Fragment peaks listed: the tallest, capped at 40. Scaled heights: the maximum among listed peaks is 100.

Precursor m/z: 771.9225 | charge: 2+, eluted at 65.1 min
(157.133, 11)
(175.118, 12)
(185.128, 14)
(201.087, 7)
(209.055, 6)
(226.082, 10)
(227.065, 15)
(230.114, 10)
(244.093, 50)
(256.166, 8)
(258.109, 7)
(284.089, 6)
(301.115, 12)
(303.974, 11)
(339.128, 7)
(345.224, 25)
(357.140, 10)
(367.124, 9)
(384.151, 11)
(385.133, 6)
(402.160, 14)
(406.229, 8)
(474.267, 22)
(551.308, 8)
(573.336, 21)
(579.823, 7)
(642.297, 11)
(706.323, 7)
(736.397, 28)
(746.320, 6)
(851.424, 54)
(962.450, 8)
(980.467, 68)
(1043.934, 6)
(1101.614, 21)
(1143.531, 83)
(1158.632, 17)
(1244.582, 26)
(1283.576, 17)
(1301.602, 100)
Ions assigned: 157.133 is a2; 185.128 is b2; 256.166 is b3; 406.229 is y4; 474.267 is y9 2+; 551.308 is y11 2+; 579.823 is y12 2+; 736.397 is y15 2+; 1101.614 is y11; 1158.632 is y12
Rank 1: AIAEGPGSELLVGTTK
Confidence in the match: 0.90
PTMs: none | Elemental formula: C67H115N17O24 | Precursor error: +0.2 ppm | Share of listed intensity explained: 19% | Bonds covered: 7 of 15 | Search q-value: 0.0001 | Taxon: Bos taurus | Observed mass: 1541.830 Da | Stretches of unproven order: P6-G7, S8-V12, G13-K16
Likely co-fragmented peptide: DQGTYEDYVEGLR [z=2] - 175.118 is y1; 244.093 is b2; 301.115 is b3; 345.224 is y3; 402.160 is b4; 573.336 is y5; 851.424 is y7; 980.467 is y8; 1143.531 is y9; 1244.582 is y10; 1301.602 is y11

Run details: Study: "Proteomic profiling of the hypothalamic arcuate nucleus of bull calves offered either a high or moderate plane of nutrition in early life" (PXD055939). Sampled organism(s): Bos taurus. Recorded for this sample: material: hypothalamic arcuate nucleus. The proteins underwent trypsin digestion. These are HCD spectra acquired on Q Exactive HF.